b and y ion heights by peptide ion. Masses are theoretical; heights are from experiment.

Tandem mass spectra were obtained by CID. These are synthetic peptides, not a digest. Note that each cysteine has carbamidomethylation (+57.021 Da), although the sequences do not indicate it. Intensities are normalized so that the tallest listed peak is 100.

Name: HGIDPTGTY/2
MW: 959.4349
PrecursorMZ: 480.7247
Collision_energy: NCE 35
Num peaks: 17
182.08 41 y1+
195.09 1 b2+
283.13 18 y2+
308.17 1 b3+
311.15 3 b6++
340.15 9 y3+
390.19 34 b8++
423.20 10 b4+
441.20 1 y4+
520.25 3 b5+
538.25 9 y5+
621.30 18 b6+
653.28 1 y6+
678.32 19 b7+
766.36 1 y7+
779.37 100 b8+
823.38 1 y8+

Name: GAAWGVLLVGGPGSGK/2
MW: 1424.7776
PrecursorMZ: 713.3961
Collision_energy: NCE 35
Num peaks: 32
204.13 2 y2+
291.17 11 y3+
348.19 1 y4+
386.18 5 b4+
386.22 5 y9++
442.76 1 y10++
443.20 3 b5+
445.24 17 y5+
492.30 1 y11++
502.26 62 y6+
520.81 1 y12++
542.27 17 b6+
559.28 100 y7+
613.85 8 y13++
649.37 6 y14++
655.36 22 b7+
658.35 49 y8+
768.44 36 b8+
771.44 34 y9+
867.51 65 b9+
884.52 36 y10+
924.53 47 b10+
981.55 15 b11+
983.59 9 y11+
1040.61 18 y12+
1078.60 1 b12+
1135.63 15 b13+
1222.66 11 b14+
1226.69 2 y13+
1279.68 2 b15+
1297.73 1 y14+
1368.76 1 y15+

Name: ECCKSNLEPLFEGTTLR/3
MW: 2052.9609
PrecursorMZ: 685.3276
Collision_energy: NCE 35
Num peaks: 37
274.16 1 y5++
288.20 1 y2+
290.08 1 b2+
338.68 1 y6++
389.25 3 y3+
390.14 1 b6++
412.22 3 y7++
446.69 1 b7++
450.11 1 b3+
468.76 1 y8++
490.30 4 y4+
511.21 14 b8++
517.29 100 y9++
547.32 18 y5+
559.73 5 b9++
581.81 2 y10++
616.28 12 b10++
638.35 2 y11++
676.36 31 y6+
695.37 1 y12++
738.89 2 y13++
754.33 14 b12++
779.28 2 b6+
782.84 4 b13++
823.43 21 y7+
833.37 3 b14++
882.95 4 y15++
883.89 2 b15++
892.37 4 b7+
936.51 3 y8+
962.97 2 y16++
1021.41 22 b8+
1033.57 42 y9+
1118.46 1 b9+
1162.61 1 y10+
1231.54 1 b10+
1476.77 1 y13+

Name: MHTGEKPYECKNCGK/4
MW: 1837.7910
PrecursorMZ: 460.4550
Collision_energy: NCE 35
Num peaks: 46
147.11 1 y1+
182.59 1 y3++
204.13 2 y2+
239.61 3 y4++
256.12 1 y6+++
261.13 3 b7+++
269.11 52 b2+
278.61 1 b5++
299.13 1 y7+++
303.66 1 y5++
342.66 2 b6++
353.48 1 y8+++
358.50 1 b9+++
364.16 4 y3+
370.15 6 b3+
383.67 56 y6++
385.84 68 y9+++
391.19 3 b7++
411.84 1 b10+++
428.53 12 y10+++
454.54 1 b11+++
471.55 1 y11+++
472.72 1 b8++
478.21 13 y4+
529.72 10 y8++
537.24 20 b9++
556.22 14 b5+
564.90 26 b14+++
569.92 42 y14+++
578.25 100 y9++
606.30 3 y5+
617.26 4 b10++
642.30 4 y10++
681.30 3 b11++
684.31 6 b6+
706.82 2 y11++
735.33 6 y12++
766.33 2 y6+
781.37 1 b7+
785.85 3 y13++
818.34 1 b13++
895.38 2 y7+
944.43 1 b8+
1058.44 1 y8+
1155.49 1 y9+
1233.50 1 b10+

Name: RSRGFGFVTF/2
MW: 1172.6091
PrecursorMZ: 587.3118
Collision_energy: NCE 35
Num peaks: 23
166.09 4 y1+
244.14 3 b2+
267.13 24 y2+
302.67 2 b5++
331.18 4 b6++
366.20 1 y3+
400.24 8 b3+
404.71 21 b7++
454.25 29 b8++
457.26 2 b4+
465.75 5 y8++
504.77 100 b9++
513.27 9 y4+
570.29 13 y5+
604.33 5 b5+
661.35 3 b6+
717.36 1 y6+
774.38 5 y7+
808.42 3 b7+
907.49 4 b8+
930.48 4 y8+
1008.54 14 b9+
1017.52 8 y9+

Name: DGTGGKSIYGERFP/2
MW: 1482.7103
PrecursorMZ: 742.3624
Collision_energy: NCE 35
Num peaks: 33
263.14 2 y2+
274.10 1 b3+
302.14 1 b7++
331.12 1 b4+
388.15 2 b5+
419.24 7 y3+
440.21 1 b9++
441.23 1 y7++
516.24 5 b6+
533.25 1 b11++
548.28 8 y4+
548.79 8 y9++
577.30 4 y10++
603.27 6 b7+
605.30 26 y5+
611.30 19 b12++
656.34 10 y12++
684.83 100 b13++
684.85 100 y13++
716.36 10 b8+
768.37 33 y6+
879.42 7 b9+
881.45 15 y7+
936.44 2 b10+
968.48 46 y8+
1065.48 3 b11+
1096.58 4 y9+
1153.60 2 y10+
1210.62 2 y11+
1221.59 2 b12+
1311.67 1 y12+
1368.65 1 b13+
1368.69 1 y13+

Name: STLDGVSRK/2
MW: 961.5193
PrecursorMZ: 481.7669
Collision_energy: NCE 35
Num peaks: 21
147.11 3 y1+
189.09 17 b2+
245.16 1 y4++
273.67 11 y5++
302.17 3 b3+
303.21 3 y2+
331.19 8 y6++
387.73 74 y7++
390.25 30 y3+
408.71 1 b8++
417.20 28 b4+
438.25 19 y8++
474.22 2 b5+
489.31 7 y4+
546.34 100 y5+
573.29 2 b6+
660.32 1 b7+
661.36 66 y6+
774.45 28 y7+
816.42 12 b8+
875.49 1 y8+

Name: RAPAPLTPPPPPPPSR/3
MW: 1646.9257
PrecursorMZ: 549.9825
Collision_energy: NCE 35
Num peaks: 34
175.12 1 y1+
180.11 1 y3++
228.15 1 b2+
247.15 1 b5++
277.16 1 y5++
303.69 1 b6++
325.68 1 y6++
354.21 2 b7++
359.20 1 y3+
374.21 3 y7++
396.24 1 b4+
402.74 1 b8++
422.74 4 y8++
451.27 3 b9++
456.26 1 y4+
471.26 100 y9++
493.29 1 b5+
499.79 2 b10++
521.79 7 y10++
553.31 1 y5+
578.33 1 y11++
606.37 2 b6+
626.86 1 y12++
645.37 1 b13++
650.36 2 y6+
662.37 1 y13++
707.42 57 b7+
747.41 2 y7+
804.47 1 b8+
844.47 5 y8+
901.53 1 b9+
941.52 1 y9+
998.58 1 b10+
1042.57 1 y10+

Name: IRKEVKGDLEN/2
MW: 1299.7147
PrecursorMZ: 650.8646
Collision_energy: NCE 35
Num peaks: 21
262.10 1 y2+
270.19 2 b2+
375.19 3 y3+
377.75 3 b6++
398.29 5 b3+
463.77 8 b8++
490.21 2 y4+
520.32 24 b9++
527.33 8 b4+
547.24 2 y5+
584.84 100 b10++
594.32 16 y10++
626.40 9 b5+
675.33 3 y6+
754.49 23 b6+
774.40 6 y7+
811.51 4 b7+
903.44 1 y8+
926.54 21 b8+
1031.54 5 y9+
1039.63 6 b9+